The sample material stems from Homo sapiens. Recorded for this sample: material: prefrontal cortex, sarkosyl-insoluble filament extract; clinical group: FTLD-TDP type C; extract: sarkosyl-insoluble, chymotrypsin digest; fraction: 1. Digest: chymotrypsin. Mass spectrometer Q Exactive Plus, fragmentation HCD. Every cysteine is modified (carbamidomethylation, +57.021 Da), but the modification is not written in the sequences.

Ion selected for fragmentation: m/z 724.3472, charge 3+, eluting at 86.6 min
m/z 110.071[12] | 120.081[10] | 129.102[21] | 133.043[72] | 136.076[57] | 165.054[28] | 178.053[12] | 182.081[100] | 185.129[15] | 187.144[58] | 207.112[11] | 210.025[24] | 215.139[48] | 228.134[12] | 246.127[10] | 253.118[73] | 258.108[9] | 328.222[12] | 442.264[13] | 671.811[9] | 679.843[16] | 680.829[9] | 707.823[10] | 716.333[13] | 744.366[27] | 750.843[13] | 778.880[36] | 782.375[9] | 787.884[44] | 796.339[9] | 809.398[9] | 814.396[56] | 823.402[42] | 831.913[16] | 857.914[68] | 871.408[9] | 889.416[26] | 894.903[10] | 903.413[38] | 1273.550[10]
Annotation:
mz,ion
182.081,y1 +Y
253.118,y2 +A
215.139,b2 +TI
328.222,b3 +L
442.264,b4 +N
679.843,b12++
744.366,b13++ +E
787.884,b14++ +S
823.402,b15++ +A
903.413,b16++ +C
778.880,b14-H2O++
814.396,b15-H2O++
894.903,b16-NH3++
187.144,a2
185.129,int(IA)
228.134,int(LN)
110.071,imm H
133.043,imm C(cam)
136.076,imm Y
What it could be:
  TILNPHIHLM(ox)GDESACIAY (95%)
PTMs: oxidation on M10 | Theoretical neutral mass: 2170.0187 Da | Taxon: Homo sapiens | Precursor neutral mass: 2170.020 Da | Peptide ends: one end was not made by the enzyme | Residues whose order the peaks leave open: T1-I2, P5-D12